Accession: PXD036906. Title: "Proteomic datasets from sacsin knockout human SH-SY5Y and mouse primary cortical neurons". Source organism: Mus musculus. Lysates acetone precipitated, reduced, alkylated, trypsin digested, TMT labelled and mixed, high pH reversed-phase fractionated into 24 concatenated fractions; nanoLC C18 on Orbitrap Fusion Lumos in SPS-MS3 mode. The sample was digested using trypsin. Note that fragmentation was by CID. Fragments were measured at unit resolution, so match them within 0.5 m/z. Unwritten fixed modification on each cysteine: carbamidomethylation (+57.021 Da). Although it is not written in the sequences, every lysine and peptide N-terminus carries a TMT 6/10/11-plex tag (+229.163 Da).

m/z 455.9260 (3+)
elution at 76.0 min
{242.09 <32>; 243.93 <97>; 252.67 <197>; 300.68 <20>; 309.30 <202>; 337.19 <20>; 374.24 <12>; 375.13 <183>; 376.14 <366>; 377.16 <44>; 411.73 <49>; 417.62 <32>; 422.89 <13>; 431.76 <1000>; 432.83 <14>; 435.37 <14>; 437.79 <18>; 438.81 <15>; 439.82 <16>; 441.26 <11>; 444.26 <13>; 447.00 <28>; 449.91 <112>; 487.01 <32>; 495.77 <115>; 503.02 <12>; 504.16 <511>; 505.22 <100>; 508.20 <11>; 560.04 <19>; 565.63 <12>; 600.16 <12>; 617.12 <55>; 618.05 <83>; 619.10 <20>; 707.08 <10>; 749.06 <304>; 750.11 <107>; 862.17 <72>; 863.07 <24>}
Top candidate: MQEMLQK (confidence 0.98)
PTMs: only the fixed ones; Theoretical neutral mass: 1364.7562 Da; Explained intensity: 87%; Protein's organism: Mus musculus
Marked peaks:
* 252.67 = y2++
* 309.30 = y3++ or b3++
* 375.13 = b4++ or y4++
* 376.14 = y1+
* 377.16 = y1+ iso1
* 431.76 = b5++
* 449.91 = p-H2O+++
* 495.77 = b6++
* 504.16 = y2+
* 505.22 = y2+ iso1
* 617.12 = y3+
* 618.05 = b3+
* 619.10 = b3+ iso1
* 749.06 = b4+
* 750.11 = b4+ iso1
* 862.17 = b5+
* 863.07 = b5+ iso1